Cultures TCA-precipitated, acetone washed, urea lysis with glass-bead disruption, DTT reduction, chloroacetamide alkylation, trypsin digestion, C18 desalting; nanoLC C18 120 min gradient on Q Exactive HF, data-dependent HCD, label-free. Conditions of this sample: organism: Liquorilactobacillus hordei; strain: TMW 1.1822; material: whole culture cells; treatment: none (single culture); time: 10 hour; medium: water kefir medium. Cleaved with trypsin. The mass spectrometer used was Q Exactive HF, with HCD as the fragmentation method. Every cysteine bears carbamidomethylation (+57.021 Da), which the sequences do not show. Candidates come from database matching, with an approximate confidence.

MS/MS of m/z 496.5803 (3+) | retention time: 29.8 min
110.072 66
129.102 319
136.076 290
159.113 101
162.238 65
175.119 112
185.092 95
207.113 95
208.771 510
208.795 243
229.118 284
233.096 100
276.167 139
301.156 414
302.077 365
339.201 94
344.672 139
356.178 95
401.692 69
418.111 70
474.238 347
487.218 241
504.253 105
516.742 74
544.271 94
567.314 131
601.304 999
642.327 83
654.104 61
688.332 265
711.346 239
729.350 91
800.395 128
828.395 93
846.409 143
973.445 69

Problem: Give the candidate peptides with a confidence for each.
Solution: KMVDPASASPNSQR
Confidence in the match: 99%
Not ruled out: none in contention

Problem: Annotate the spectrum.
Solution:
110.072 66 unknown
129.102 319 unknown
136.076 290 unknown
159.113 101 unknown
162.238 65 unknown
175.119 112 y1
185.092 95 internal SP
207.113 95 unknown
208.771 510 unknown
208.795 243 unknown
229.118 284 unknown
233.096 100 unknown
276.167 139 unknown
301.156 414 y5 2+
302.077 365 unknown
339.201 94 unknown
344.672 139 y6 2+
356.178 95 b7-H2O 2+
401.692 69 unknown
418.111 70 unknown
474.238 347 b4
487.218 241 unknown
504.253 105 y4
516.742 74 unknown
544.271 94 unknown
567.314 131 unknown
601.304 999 y5
642.327 83 b6
654.104 61 unknown
688.332 265 y6
711.346 239 b7-H2O
729.350 91 b7
800.395 128 b8
828.395 93 y8-H2O
846.409 143 y8
973.445 69 unknown

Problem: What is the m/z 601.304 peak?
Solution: m/z 601.304: y5, the last 5 residues (PNSQR), charge 1+.

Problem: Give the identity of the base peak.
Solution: At m/z 601.304 the ion is y5, which denotes the last 5 residues (PNSQR), charge 1+.